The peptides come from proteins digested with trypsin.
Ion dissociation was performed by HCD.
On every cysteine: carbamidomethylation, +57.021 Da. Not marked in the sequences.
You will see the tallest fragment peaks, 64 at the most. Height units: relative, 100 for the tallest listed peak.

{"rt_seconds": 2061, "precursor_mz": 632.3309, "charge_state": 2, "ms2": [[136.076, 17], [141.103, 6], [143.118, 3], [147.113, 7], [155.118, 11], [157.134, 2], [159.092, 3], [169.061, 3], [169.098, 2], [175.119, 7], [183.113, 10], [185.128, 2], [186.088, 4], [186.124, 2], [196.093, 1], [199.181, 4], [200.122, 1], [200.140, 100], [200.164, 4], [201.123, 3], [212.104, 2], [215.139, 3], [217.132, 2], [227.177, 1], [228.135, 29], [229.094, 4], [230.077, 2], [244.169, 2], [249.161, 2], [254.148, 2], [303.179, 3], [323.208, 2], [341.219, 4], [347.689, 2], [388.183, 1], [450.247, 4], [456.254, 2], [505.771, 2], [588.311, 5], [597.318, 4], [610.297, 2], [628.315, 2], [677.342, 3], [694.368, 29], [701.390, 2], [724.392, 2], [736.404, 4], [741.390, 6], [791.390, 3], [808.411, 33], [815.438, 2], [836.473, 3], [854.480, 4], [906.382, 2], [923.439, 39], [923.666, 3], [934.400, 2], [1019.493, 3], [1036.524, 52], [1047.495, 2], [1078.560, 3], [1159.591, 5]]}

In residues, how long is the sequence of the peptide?
Its length is 10 residues.

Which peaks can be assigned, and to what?
- y(1), 175.119
- y(2), 303.179
- y(3), 450.247
- y(4), 597.318
- y(5), 694.368
- y(5)++, 347.689
- y(6), 808.411
- y(7), 923.439
- y(8), 1036.524
- b(2), 228.135
- b(3), 341.219
- y(5)-NH3, 677.342
- y(6)-NH3, 791.390
- y(8)-NH3, 1019.493
- b(3)-H2O, 323.208
- a(2), 200.140
- internal II-CO, 199.181
- internal NP, 212.104
- internal II, 227.177
- internal DN, 230.077

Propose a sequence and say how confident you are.
- NIIDNPFFQR	secure
Likely also present: ELTHFLILNNINNNVK, charge 3, m/z 632.69; its peaks: y(1) 147.113, y(5) 588.311, b(5) 628.315, b(6) 741.390, y(7) 815.438, b(7) 854.480